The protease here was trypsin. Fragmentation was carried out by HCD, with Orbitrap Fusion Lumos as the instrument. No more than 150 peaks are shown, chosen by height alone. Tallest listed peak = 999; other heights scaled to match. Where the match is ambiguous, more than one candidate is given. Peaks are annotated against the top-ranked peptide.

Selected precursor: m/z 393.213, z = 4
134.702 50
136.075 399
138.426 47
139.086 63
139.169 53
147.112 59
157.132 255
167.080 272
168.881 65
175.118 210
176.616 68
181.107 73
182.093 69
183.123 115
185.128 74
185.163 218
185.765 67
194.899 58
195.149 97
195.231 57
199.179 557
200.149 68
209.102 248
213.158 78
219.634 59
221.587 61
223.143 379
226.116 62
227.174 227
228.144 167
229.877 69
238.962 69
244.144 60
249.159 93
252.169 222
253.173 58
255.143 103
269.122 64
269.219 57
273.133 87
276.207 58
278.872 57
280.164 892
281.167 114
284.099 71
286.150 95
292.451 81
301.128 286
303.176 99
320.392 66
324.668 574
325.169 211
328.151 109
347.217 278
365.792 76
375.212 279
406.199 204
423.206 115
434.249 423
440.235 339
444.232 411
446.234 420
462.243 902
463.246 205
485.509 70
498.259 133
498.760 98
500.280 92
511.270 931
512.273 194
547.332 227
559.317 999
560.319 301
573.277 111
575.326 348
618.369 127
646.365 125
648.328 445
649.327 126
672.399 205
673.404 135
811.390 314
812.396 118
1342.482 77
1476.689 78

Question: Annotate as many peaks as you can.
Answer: y1+ 175.118, y2+ 303.176, y3+ 440.235, y4+ 511.270, y5+ 648.328, y5++ 324.668, y6+ 811.390, y6++ 406.199, y8++ 498.259, b2+ 228.144, b3+ 375.212, b4+ 462.243, b5+ 575.326, b6+ 646.365, y2-NH3+ 286.150, y3-NH3+ 423.206, b4-H2O+ 444.232, a2+ 200.149, a3+ 347.217, a4+ 434.249, a5+ 547.332, a6+ 618.369, internal-LA-CO 157.132, internal-HA-CO 181.107, internal-LA 185.128, internal-HA 209.102, internal-YH-CO 273.133, internal-YH 301.128, Y immonium 136.075, y5++ isotope 325.169, b4+ isotope 463.246, y8++ isotope 498.760, y4+ isotope 512.273, y5+ isotope 649.327, y6+ isotope 812.396

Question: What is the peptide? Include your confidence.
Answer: RAFSLAIYHAHQR (99%)

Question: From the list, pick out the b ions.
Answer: b2, b3, b4, b5 and b6.